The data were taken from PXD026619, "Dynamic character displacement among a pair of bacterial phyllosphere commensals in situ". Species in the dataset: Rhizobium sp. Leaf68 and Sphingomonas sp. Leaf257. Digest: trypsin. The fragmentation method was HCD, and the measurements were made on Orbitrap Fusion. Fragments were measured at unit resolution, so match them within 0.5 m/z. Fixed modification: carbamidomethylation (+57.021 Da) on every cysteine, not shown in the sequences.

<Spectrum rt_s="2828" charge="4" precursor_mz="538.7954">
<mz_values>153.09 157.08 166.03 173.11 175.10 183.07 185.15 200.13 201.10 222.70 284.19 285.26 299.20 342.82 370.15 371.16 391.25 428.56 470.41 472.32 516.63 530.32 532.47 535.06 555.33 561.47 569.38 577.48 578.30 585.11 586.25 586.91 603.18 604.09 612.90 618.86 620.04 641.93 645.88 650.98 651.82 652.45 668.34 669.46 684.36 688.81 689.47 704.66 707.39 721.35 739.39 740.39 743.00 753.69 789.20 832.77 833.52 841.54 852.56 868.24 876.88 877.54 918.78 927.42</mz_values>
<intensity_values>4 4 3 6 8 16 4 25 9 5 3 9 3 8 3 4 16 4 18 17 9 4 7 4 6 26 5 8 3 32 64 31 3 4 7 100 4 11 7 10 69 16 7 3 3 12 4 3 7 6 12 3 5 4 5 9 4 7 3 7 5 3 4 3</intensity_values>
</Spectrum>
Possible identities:
- AQVTASADALRGPGIAGGDRLR (almost certain, 99%)
Molecular formula: C89H154N32O30 | Mass error: +0.8 ppm | Cleavages seen: 6 of 21 | Precursor neutral mass: 2151.152 Da | Order taken from the database: A1-Q2, S6-D8, A9-L21
Fragment annotation: 175.10 y1, 470.41 y14+++, 841.54 y17++, 561.47 y17+++, 585.11 y18+++, 618.86 y19+++, 651.82 y20+++, 200.13 b2, 299.20 b3, 157.08 y1-H2O, 183.07 b2-NH3